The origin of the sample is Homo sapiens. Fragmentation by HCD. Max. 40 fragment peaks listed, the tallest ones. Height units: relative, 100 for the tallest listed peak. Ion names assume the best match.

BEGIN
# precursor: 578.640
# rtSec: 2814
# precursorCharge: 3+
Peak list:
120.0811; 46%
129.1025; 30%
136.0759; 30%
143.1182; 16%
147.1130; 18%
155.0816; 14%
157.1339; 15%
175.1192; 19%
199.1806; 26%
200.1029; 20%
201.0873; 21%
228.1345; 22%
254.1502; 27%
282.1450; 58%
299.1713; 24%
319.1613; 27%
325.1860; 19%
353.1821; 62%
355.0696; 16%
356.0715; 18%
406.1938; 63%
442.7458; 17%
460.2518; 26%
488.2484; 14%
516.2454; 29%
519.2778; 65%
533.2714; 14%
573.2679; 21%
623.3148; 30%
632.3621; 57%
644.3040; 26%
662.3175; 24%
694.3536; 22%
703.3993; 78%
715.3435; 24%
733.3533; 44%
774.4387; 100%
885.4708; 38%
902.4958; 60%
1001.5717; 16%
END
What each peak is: y1 +K (147.1130) | y3 +GD (319.1613) | y4 +S (406.1938) | y5 +L (519.2778) | y6 +I (632.3621) | y7 +A (703.3993) | y8 +A (774.4387) | y9 +Q (902.4958) | y10 +V (1001.5717) | b2 +EA (201.0873) | b7 (662.3175) | b8 +A (733.3533) | y1-18 (129.1025) | y9-17 (885.4708) | y9-18^2 (442.7458) | b3-18 (282.1450) | b4-18 (353.1821) | b5-18 (516.2454) | b6-18 (573.2679) | b7-18 (644.3040) | b8-18 (715.3435) | int(QA) (200.1029) | int(VQ) (228.1345) | int(AVQ) (299.1713) | imm(Y) (136.0759)
Peptide matches:
1. EAVAYGAAVQAAILSGDK 0.99
Monoisotopic mass: 1732.8996 Da
From protein: Heat shock cognate 71 kDa protein (HSPA8, P11142)
Protein positions: 367-384
Measured neutral mass: 1732.898 Da
Order not fixed by the main ion series: E1-A2, V3-A7, G16-D17